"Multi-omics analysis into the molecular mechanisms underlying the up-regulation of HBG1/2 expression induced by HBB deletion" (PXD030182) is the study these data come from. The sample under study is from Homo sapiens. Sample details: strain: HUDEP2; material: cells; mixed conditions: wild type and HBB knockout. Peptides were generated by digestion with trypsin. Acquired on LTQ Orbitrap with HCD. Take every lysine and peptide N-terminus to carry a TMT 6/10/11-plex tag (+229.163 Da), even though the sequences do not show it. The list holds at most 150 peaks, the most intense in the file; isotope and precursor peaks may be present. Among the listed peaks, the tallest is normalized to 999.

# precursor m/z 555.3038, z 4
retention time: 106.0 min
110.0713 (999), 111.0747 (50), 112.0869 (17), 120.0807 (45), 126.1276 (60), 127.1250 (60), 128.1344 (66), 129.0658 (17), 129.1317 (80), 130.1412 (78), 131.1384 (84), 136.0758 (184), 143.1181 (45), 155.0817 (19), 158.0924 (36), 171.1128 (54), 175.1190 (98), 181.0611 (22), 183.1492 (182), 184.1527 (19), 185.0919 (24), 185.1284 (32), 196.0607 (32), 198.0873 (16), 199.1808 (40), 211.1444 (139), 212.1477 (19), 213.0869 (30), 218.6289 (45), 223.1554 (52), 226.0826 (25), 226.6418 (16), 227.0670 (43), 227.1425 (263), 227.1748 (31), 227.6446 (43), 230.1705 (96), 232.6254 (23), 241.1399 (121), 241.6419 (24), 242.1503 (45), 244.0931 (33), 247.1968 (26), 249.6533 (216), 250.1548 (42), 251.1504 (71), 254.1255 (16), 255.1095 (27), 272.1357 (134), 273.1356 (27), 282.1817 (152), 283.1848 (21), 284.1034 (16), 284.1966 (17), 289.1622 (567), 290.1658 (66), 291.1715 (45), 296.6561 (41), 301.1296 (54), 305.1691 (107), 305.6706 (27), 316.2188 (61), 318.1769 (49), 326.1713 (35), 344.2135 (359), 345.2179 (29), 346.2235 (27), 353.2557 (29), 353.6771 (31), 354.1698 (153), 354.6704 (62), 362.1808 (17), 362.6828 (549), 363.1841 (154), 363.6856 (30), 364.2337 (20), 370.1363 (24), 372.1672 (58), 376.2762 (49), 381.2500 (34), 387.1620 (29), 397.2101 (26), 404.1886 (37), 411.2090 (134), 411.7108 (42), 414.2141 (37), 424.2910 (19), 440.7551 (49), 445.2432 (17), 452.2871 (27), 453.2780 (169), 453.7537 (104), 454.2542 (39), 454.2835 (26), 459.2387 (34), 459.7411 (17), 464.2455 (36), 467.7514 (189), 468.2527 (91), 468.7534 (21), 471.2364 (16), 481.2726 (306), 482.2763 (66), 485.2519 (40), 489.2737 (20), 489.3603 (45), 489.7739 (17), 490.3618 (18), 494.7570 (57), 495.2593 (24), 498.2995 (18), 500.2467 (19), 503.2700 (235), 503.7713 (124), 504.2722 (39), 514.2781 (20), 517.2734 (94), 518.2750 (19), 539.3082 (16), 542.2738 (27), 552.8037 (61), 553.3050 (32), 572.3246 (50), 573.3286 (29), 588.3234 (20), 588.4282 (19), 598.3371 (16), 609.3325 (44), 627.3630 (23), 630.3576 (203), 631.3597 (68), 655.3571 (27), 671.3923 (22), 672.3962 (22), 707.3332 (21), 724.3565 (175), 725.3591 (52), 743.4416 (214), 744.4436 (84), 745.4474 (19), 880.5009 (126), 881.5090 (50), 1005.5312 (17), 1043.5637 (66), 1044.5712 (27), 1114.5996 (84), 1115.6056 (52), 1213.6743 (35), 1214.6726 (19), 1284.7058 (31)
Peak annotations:
immonium H 110.0713
immonium H M+1 111.0747
immonium R-NH3 112.0869
tag reporter 126.1276
tag reporter 127.1250
tag reporter 128.1344
tag reporter 129.1317
tag reporter 130.1412
tag reporter 131.1384
immonium Y 136.0758
internal AV-CO 143.1181
y1-NH3 158.0924
internal AV 171.1128
y1 175.1190
internal PL-CO 183.1492
internal PL-CO M+1 184.1527
internal DP-CO 185.0919
internal LA 185.1284
internal LI-CO 199.1808
internal PL 211.1444
internal PL M+1 212.1477
internal DP 213.0869
internal HL-CO 223.1554
internal LI 227.1748
whole tag 230.1705
b2-NH3^2 232.6254
b2^2 241.1399
b2^2 M+1 241.6419
internal AVA 242.1503
internal QD 244.0931
internal HL 251.1504
y2-NH3 272.1357
internal YH-CO 273.1356
internal PLA 282.1817
internal PLA M+1 283.1848
internal LAV 284.1966
y2 289.1622
y2 M+1 290.1658
b3-NH3^2 296.6561
internal YH 301.1296
b3^2 305.1691
b3^2 M+1 305.6706
a1 316.2188
internal DPL 326.1713
b1 344.2135
b1 M+1 345.2179
b4-H2O^2 353.6771
b4-NH3^2 354.1698
b4-NH3^2 M+1 354.6704
b4^2 362.6828
b4^2 M+1 363.1841
b4^2 M+2 363.6856
internal HLI 364.2337
internal AYH 372.1672
internal PLAV 381.2500
y3-NH3 387.1620
internal DPLA 397.2101
y3 404.1886
b5^2 411.2090
b5^2 M+1 411.7108
internal YHL 414.2141
y7^2 440.7551
internal PLAVA 452.2871
a2 453.2780
a2 M+1 454.2835
b6-NH3^2 459.2387
b6-NH3^2 M+1 459.7411
b2-NH3 464.2455
b6^2 467.7514
b6^2 M+1 468.2527
b6^2 M+2 468.7534
internal VAYH 471.2364
b2 481.2726
b2 M+1 482.2763
internal AYHL 485.2519
b7-NH3^2 494.7570
b7-NH3^2 M+1 495.2593
y4-NH3 500.2467
b7^2 503.2700
b7^2 M+1 503.7713
b7^2 M+2 504.2722
y4 517.2734
y4 M+1 518.2750
b8^2 552.8037
b8^2 M+1 553.3050
b9^2 588.3234
y10-H2O^2 598.3371
b3 609.3325
y5 630.3576
y5 M+1 631.3597
b4-NH3 707.3332
b4 724.3565
b4 M+1 725.3591
y6 743.4416
y6 M+1 744.4436
y6 M+2 745.4474
y7 880.5009
y7 M+1 881.5090
b7 1005.5312
y8 1043.5637
y8 M+1 1044.5712
y9 1114.5996
y9 M+1 1115.6056
y10 1213.6743
y10 M+1 1214.6726
y11 1284.7058
Best match: NHQDPLAVAYHLIIDNR, probability 0.99
Elemental formula: C96[13C]4H157N28[15N]O28; From protein: 5'-AMP-activated protein kinase catalytic subunit alpha-1 (PRKAA1, Q13131); Measured neutral mass: 2217.186 Da; Residues the ladder does not order: none